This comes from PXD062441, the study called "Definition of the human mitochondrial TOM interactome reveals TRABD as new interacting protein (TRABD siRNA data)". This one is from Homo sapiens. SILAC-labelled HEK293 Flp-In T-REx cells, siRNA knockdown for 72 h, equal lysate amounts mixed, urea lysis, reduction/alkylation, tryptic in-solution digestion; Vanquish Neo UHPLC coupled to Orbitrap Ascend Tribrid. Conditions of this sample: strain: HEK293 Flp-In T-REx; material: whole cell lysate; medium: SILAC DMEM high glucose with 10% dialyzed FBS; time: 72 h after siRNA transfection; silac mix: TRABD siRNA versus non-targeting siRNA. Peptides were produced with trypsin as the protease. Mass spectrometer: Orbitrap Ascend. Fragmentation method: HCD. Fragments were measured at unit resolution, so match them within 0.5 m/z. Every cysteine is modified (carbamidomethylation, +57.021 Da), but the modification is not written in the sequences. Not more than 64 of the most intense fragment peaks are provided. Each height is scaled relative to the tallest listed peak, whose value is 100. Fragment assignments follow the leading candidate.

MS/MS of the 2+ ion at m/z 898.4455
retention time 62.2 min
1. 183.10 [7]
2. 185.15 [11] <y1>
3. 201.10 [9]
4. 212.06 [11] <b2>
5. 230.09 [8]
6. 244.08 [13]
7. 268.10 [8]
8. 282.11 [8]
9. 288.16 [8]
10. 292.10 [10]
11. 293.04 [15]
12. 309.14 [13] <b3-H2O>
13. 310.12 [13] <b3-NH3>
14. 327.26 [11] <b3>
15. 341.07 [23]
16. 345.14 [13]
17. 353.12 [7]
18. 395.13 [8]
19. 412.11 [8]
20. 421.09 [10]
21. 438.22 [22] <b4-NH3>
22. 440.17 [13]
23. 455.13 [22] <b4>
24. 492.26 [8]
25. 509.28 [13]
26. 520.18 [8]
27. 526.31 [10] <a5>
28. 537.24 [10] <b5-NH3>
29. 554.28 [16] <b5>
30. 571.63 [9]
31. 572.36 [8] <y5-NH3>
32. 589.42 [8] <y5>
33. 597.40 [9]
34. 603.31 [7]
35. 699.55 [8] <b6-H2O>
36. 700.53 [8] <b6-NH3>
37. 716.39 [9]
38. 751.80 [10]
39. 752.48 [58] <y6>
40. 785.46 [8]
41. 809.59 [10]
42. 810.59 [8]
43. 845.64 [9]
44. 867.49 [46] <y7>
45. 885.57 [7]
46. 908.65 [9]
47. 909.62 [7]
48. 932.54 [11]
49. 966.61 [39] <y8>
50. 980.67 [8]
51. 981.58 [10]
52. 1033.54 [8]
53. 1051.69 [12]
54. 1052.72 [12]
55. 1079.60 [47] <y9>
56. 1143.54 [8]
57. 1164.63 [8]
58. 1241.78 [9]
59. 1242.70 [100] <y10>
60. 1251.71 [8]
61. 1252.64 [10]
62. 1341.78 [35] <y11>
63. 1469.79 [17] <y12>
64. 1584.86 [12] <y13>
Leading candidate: NPDQVYLVDYGLAYR[+10.0083]
Confidence in the match: 99%
Next best: none
Modified residues: a heavy SILAC label on R15 | Formula: C76[13C]6H120N16[15N]4O25 | Monoisotopic mass: 1794.8816 Da | Explained intensity: 57% | Backbone bonds with an ion: 10 of 14 | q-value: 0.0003 | Protein: Serine/threonine-protein kinase VRK1 (VRK1, Q99986) | Position in protein: 189-203 | Taxon: Homo sapiens | Measured neutral mass: 1794.876 Da | Order not fixed by the main ion series: N1-P2, G11-Y14